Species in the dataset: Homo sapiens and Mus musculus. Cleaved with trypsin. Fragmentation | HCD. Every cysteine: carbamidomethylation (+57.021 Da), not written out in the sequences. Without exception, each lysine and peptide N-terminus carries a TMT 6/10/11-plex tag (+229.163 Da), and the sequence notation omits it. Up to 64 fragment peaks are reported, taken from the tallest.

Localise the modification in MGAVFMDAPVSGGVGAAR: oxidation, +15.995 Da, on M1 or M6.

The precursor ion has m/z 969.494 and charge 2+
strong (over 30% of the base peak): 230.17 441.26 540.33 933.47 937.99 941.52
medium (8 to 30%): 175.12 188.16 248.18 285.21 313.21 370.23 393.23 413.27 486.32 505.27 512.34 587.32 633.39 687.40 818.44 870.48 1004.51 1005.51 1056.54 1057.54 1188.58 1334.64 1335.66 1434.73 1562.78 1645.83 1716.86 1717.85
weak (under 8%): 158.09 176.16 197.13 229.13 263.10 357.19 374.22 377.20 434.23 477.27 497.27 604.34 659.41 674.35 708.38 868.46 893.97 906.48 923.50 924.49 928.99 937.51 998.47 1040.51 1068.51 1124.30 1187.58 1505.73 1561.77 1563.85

The site is M1, and the peptide is written M[Oxidation]GAVFMDAPVSGGVGAAR. b3+ at 505.27, y13+ at 1187.58 and y14+ at 1334.64 can be explained by M1 but not by M6.

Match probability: 0.99
Fragment annotation: y1+ = 175.12; y4+ = 374.22; y7+ = 587.32; y8+ = 674.35; y10+ = 870.48; y11+ = 941.52; y12+ = 1056.54; y13+ = 1187.58; y14+ = 1334.64; y17+ = 1561.77; b1+ = 377.20; b2+ = 434.23; b3+ = 505.27; b4+ = 604.34; b8+ = 1068.51; y1-NH3+ = 158.09; y2-NH3+ = 229.13; y4-NH3+ = 357.19; y11-H2O+ = 923.50; y11-NH3+ = 924.49; b2-CH4SO+ = 370.23; b3-CH4SO+ = 441.26; b4-CH4SO+ = 540.33; b5-CH4SO+ = 687.40; b6-CH4SO+ = 818.44; b7-CH4SO+ = 933.47; b8-CH4SO+ = 1004.51; a3+ = 477.27; a8+ = 1040.51; int(PVSGGV) = 497.27; intact tag = 230.17; b8-CH4SO+ isotope = 1005.51; y12+ isotope = 1057.54